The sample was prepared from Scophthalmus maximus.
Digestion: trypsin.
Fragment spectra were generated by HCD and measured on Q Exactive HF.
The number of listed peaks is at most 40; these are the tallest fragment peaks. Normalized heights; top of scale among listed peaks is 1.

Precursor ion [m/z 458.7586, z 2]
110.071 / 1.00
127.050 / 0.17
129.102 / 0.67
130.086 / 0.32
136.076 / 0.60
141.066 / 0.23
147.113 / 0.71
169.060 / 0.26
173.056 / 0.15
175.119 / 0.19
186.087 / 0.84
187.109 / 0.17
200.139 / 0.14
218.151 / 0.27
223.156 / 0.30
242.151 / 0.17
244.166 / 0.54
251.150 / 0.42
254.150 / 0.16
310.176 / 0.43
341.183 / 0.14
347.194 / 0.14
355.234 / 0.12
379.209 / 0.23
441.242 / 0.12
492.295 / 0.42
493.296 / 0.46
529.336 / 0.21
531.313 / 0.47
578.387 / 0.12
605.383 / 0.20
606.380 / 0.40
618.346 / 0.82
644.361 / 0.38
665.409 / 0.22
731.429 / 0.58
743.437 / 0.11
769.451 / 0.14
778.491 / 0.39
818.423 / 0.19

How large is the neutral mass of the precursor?
915.503 Da, which is the difference m/z − 1.00728 multiplied by 2.

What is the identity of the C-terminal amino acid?
K (lysine).

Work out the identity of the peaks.
m/z 147.113: y1 +K
m/z 218.151: y2 +A
m/z 347.194: y3 +E
m/z 531.313: y5 +AL
m/z 618.346: y6 +S
m/z 731.429: y7 +L
m/z 186.087: b2 +AN
m/z 129.102: y1-H2O
m/z 130.086: y1-NH3
m/z 200.139: y2-H2O
m/z 169.060: b2-NH3

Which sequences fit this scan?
{"ANLSALEAK": "99%"}

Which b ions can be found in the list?
b2.

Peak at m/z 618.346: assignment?
The signal at m/z 618.346 is annotated y6: the last 6 residues (SALEAK), charge 1+.

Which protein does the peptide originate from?
Myosin-9 (LOC118288546, A0A8D3C8L3), residues 1826 to 1834; the same sequence is also encoded elsewhere (other genes: 2).

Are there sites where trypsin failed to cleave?
No.